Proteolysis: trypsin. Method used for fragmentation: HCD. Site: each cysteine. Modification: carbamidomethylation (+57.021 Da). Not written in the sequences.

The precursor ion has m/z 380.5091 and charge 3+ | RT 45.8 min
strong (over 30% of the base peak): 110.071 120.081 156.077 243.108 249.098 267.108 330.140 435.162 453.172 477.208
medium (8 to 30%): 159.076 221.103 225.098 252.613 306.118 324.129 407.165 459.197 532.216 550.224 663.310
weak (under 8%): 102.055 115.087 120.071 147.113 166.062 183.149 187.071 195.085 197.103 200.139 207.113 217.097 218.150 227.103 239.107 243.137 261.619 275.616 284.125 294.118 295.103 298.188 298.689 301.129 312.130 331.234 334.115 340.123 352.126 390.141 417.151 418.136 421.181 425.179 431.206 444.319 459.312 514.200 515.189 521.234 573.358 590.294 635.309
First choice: TCKSINECK
ID confidence: 50%
Measured neutral mass: 1138.505 Da
What each peak is: imm. E 102.055, y1 147.113, b4²⁺ 239.107, y4-NH3²⁺ 267.108, y4²⁺ 275.616, y7-NH3²⁺ 431.206, b4-H2O 459.197, b4 477.208, y4-H2O 532.216, y4 550.224, b5 590.294, y5 663.310